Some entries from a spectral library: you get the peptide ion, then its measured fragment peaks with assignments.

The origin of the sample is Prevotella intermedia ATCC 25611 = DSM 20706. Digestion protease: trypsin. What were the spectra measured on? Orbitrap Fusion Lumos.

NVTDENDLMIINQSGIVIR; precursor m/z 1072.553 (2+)
[175.119, 20][y1+]  [175.641, 10]  [178.247, 35]  [186.124, 43][a2+]  [214.118, 24][b2+]  [217.082, 10][internal TD]  [288.202, 11][y2+]  [376.220, 14]  [379.124, 10]  [387.272, 21][y3+]
[401.870, 10]  [491.246, 22]  [553.097, 10]  [556.364, 9]  [557.377, 13][y5+]  [575.194, 12]  [603.277, 12]  [644.409, 37][y6+]  [772.467, 18][y7+]  [779.360, 10]
[886.510, 88][y8+]  [901.395, 12][b8+]  [999.594, 88][y9+]  [1032.435, 11][b9+]  [1112.677, 98][y10+]  [1165.571, 20]  [1187.781, 11]  [1243.717, 100][y11+]  [1312.642, 18]  [1356.806, 34][y12+]
[1424.747, 12]  [1425.731, 26]  [1471.833, 27][y13+]  [1491.145, 10]  [1504.371, 11]  [1585.871, 34][y14+]  [1626.277, 10]  [1829.927, 18][y16+]  [1853.265, 12]  [1930.977, 13][y17+]
Match probability: 0.99